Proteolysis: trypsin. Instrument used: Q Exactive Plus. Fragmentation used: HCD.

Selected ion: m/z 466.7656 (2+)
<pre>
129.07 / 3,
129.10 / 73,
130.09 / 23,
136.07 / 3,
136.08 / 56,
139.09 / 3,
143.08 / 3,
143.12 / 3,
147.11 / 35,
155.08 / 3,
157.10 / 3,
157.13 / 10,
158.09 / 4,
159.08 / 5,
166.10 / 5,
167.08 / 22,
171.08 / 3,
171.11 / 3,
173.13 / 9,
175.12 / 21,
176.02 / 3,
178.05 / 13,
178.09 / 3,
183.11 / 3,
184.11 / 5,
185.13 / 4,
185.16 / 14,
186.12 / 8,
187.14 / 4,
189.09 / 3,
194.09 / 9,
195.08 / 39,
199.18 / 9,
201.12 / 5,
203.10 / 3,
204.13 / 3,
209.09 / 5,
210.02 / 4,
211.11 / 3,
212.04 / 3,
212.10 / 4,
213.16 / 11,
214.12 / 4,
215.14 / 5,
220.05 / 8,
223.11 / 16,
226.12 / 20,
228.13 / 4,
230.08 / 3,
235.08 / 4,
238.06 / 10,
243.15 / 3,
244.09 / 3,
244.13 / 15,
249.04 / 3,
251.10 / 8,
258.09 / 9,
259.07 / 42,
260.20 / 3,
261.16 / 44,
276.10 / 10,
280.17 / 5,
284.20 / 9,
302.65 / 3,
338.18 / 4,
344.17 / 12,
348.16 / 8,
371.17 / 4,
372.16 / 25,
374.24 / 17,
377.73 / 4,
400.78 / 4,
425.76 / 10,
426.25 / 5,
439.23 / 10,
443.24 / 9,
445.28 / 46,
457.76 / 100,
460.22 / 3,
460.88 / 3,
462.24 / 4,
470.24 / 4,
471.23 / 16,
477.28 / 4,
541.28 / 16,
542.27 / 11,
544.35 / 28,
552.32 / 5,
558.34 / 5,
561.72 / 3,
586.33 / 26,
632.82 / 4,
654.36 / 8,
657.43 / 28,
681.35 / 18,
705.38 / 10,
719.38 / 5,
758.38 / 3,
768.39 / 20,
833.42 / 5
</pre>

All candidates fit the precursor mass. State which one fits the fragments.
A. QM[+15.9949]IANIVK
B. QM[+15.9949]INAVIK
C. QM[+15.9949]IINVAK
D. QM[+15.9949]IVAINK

Choose D, QM[+15.9949]IVAINK.

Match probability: 0.99
Matched peaks: 129.10 y1-H2O | 130.09 y1-NH3 | 143.12 int VA-CO | 147.11 y1 | 157.13 int AI-CO | 171.11 int VA | 185.13 int AI | 185.16 int IV-CO | 212.10 b2-CH4SO | 213.16 int IV | 228.13 int IN | 244.13 y2-NH3 | 258.09 b2-H2O | 259.07 b2-NH3 | 261.16 y2 | 276.10 b2 | 284.20 int IVA | 371.17 b3-H2O | 372.16 b3-NH3 | 374.24 y3 | 445.28 y4 | 457.76 p-H2O²⁺ | 470.24 b4-H2O | 471.23 b4-NH3 | 541.28 b5-H2O | 544.35 y5 | 654.36 b6-H2O | 657.43 y6